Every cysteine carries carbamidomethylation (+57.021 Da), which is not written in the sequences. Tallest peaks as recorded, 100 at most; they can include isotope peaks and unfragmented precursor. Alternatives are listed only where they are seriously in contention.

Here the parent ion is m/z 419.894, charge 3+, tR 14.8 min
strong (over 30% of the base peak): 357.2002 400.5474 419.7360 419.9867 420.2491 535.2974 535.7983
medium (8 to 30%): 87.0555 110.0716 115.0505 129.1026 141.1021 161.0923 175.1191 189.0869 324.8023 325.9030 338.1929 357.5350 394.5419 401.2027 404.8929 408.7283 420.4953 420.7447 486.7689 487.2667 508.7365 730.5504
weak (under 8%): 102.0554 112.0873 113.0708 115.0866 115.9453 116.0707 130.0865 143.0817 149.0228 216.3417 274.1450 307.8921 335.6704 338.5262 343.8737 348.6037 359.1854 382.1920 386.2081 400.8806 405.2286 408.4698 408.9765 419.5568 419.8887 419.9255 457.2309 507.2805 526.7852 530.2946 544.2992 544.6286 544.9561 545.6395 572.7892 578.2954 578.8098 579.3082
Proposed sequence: TSPSK[+114.0429]RPNTR (prob. 99%)
Modified residues: a diglycine remnant of ubiquitin on K5; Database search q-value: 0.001; Organism: Mus musculus; Stretches of unproven order: S4-R6, P7-T9
Assigned peaks: 175.1191 (y1), 486.7689 (y7^2+), 535.2974 (y8^2+), 357.2002 (y8^3+), 578.8098 (y9^2+), 189.0869 (b2), 386.2081 (b6^2+), 526.7852 (y8-NH3^2+), 161.0923 (a2), 87.0555 (immonium N), 112.0873 (immonium R-NH3), 357.5350 (y8^3+ isotope), 487.2667 (y7^2+ isotope), 535.7983 (y8^2+ isotope), 579.3082 (y9^2+ isotope)

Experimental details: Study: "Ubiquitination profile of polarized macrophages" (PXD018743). Derived from Mus musculus. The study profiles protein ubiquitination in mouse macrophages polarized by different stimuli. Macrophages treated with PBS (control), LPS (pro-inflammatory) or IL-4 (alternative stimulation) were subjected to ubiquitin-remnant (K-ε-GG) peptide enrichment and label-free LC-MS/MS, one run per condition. Conditions of this sample: material: macrophages; treatment: vehicle (PBS); extract: K-ε-GG ubiquitin remnant peptide enrichment. Proteins were digested with trypsin. Acquisition details: instrument Q Exactive, fragmentation HCD.